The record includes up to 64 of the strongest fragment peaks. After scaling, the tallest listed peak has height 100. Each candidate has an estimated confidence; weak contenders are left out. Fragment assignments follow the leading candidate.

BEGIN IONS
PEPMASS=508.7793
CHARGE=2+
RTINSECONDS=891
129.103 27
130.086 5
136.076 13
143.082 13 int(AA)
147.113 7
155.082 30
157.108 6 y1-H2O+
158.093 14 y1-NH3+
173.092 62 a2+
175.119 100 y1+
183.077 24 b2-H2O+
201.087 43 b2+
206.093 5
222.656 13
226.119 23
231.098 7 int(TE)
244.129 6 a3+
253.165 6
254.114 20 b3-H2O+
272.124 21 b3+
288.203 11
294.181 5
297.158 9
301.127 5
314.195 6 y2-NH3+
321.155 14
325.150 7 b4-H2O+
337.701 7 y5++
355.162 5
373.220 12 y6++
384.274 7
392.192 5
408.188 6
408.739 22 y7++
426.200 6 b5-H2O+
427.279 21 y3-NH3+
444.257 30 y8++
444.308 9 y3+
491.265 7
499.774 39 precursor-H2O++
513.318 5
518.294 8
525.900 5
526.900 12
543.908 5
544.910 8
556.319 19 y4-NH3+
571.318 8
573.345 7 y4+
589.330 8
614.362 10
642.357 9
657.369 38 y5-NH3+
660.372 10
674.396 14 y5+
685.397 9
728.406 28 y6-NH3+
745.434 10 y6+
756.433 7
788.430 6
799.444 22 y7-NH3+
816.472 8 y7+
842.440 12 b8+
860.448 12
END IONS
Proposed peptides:
* EAAATEIRR	very strong, 99%
Mods: none
Elemental formula: C41H73N15O15
Calculated monoisotopic mass: 1015.5411 Da
Matched intensity: 66%
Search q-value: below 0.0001
Measured neutral mass: 1015.544 Da
Order taken from the database: I7-R8

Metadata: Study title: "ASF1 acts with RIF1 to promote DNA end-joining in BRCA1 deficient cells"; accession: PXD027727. The sample material stems from Homo sapiens. The sample: strain: HEK293T; material: cells; genotype: overexpression of SFB-tagged ASF1A; treatment: bait: SFB-ASF1A; extract: tandem affinity purification. The digest was prepared with trypsin. Recorded with HCD fragmentation (instrument: Q Exactive HF).